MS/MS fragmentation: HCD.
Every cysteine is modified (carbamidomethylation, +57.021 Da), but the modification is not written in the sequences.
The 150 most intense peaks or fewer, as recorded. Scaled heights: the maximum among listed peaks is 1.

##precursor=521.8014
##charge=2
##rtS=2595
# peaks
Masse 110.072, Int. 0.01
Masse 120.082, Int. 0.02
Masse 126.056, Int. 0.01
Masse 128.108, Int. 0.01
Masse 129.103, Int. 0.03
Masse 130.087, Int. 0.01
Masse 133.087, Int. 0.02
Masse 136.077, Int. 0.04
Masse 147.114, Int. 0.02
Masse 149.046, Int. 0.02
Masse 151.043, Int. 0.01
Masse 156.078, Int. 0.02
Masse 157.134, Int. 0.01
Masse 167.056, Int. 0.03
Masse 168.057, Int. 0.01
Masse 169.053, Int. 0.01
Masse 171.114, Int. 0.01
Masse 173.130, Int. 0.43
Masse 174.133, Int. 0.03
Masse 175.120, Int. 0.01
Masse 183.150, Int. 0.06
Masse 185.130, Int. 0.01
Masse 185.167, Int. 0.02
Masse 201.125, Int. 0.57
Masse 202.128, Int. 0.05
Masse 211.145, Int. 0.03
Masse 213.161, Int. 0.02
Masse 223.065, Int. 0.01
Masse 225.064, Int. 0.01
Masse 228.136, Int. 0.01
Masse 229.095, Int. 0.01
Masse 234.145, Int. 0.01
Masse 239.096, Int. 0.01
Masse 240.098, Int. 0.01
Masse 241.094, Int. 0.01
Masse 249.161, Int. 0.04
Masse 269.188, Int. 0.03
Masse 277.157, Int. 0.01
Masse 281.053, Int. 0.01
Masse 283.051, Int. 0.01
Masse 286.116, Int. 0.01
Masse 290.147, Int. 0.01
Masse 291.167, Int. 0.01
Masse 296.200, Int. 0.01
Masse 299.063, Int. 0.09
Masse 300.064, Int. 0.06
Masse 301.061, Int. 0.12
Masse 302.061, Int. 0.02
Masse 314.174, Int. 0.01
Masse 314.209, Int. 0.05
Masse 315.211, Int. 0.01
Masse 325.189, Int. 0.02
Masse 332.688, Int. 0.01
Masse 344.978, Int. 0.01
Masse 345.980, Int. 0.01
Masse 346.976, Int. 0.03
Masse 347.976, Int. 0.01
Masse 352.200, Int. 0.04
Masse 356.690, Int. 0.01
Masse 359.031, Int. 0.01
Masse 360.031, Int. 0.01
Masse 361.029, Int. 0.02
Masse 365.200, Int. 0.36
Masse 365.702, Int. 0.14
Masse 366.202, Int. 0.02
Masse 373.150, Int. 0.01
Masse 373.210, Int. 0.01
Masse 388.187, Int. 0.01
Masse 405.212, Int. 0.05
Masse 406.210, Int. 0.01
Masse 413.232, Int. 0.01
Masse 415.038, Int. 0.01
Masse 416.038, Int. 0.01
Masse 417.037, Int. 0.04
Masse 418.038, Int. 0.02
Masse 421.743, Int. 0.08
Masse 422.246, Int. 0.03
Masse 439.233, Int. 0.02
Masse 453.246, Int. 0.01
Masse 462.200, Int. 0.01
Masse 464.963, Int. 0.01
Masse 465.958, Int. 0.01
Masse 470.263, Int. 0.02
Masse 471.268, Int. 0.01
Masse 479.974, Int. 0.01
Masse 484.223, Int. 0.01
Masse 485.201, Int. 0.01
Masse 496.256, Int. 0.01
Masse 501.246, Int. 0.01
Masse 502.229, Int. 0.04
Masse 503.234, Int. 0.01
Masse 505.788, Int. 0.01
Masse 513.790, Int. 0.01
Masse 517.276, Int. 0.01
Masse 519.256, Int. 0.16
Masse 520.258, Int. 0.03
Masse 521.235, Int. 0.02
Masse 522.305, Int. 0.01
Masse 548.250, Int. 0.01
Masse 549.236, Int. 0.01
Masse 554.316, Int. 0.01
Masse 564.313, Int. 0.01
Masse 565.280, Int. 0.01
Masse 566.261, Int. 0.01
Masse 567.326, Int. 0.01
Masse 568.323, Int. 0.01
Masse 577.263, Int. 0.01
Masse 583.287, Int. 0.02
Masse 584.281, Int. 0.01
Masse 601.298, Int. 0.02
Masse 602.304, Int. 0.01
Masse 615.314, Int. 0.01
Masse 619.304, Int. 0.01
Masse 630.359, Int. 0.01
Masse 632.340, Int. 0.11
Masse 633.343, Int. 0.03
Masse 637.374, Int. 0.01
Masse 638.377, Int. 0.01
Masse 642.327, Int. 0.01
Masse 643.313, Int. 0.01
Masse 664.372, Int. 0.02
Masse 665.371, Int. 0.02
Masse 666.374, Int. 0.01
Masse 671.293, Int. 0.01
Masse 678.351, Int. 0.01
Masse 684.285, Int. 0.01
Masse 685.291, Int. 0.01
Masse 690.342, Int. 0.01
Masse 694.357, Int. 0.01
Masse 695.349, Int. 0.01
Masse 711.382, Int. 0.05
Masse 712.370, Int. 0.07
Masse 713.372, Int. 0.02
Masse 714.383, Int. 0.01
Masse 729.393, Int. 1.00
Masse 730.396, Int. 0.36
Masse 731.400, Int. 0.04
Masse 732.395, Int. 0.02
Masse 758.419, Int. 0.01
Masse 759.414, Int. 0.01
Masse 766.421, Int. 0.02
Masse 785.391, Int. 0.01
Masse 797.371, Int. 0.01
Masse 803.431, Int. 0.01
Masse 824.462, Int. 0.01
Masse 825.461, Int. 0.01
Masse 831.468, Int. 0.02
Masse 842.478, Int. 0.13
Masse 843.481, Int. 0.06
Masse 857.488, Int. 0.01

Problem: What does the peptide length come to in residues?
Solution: 10 amino acid residues.

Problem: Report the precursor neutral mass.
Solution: With 1.00728 as the proton mass, (m/z − 1.00728) × 2 = 1041.588 Da.

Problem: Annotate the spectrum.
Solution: 129.10 [y1-H2O], 130.09 [y1-NH3], 147.11 [y1], 173.13 [a2], 174.13 [a2+i], 183.15 [LP-CO internal], 201.13 [b2], 202.13 [b2+i], 211.15 [LP internal], 228.14 [IN internal], 229.10 [NN internal], 234.15 [y2], 286.12 [NNG internal], 291.17 [y3], 296.20 [b3-H2O], 314.21 [b3], 315.21 [b3+i], 325.19 [PIN internal], 356.69 [y7-NH3^2], 365.20 [y7^2], 365.70 [y7^2+i], 366.20 [y7^2+2i], 373.15 [NNGS internal], 388.19 [y4-NH3], 405.21 [y4], 413.23 [y8-NH3^2], 421.74 [y8^2], 422.25 [y8^2+i], 439.23 [PINN internal], 496.26 [PINNG internal], 501.25 [y5-H2O], 502.23 [y5-NH3], 503.23 [y5-NH3+i], 519.26 [y5], 520.26 [y5+i], 583.29 [PINNGS internal], 615.31 [y6-NH3], 632.34 [y6], 633.34 [y6+i], 711.38 [y7-H2O], 712.37 [y7-NH3], 713.37 [y7-NH3+i], 729.39 [y7], 730.40 [y7+i], 731.40 [y7+2i], 824.46 [y8-H2O], 842.48 [y8], 843.48 [y8+i]

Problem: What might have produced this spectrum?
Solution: SLLPINNGSK, probability 0.99